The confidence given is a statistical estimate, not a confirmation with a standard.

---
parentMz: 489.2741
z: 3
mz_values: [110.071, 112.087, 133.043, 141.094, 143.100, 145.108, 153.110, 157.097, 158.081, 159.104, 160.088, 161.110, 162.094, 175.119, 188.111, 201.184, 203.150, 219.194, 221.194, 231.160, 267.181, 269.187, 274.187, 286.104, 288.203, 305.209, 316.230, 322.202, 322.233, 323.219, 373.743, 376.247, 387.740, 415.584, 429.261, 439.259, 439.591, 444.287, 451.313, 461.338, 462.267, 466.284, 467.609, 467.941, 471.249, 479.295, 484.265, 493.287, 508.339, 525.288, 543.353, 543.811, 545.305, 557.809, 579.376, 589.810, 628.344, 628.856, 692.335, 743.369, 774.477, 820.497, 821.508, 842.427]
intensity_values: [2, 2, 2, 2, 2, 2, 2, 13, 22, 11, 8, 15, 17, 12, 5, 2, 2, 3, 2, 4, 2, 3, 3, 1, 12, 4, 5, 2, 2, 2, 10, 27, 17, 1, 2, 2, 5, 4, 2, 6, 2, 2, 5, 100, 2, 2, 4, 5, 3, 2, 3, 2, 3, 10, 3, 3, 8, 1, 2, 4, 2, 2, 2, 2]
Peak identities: y1 at 175.119, y2 at 288.203, y4 at 545.305, y5 at 692.335, b1++ at 231.160, b4 at 774.477, b4++ at 387.740, b6++ at 525.288, b7++ at 589.810, y5-CH4SO at 628.344, y6-CH4SO at 743.369, b2-NH3 at 543.353, precursor-CH4SO+++ at 467.941, Imm-R-NH3 at 112.087
Matches:
1. (+304.21)-RVVDM(+15.99)QELR (confidence 0.90)
Molecular formula: C54[13C]7H108N19[15N]O19S | Error: -1.4 ppm | Matched intensity: 42% | Bond coverage: 6 of 8 | Protein: PDZ domain-containing protein (PHATRDRAFT_50157, B7GD52) | Residues: 830-838 | Species: Phaeodactylum tricornutum | Order not shown by the fragments: V2-D4

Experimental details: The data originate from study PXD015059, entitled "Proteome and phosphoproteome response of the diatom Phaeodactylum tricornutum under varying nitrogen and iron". Organism of origin: Phaeodactylum tricornutum. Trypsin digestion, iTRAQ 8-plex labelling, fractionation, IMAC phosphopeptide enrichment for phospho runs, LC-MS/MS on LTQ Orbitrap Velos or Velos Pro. The sample: material: cells. The protease here was trypsin. Source instrument: LTQ Orbitrap Velos.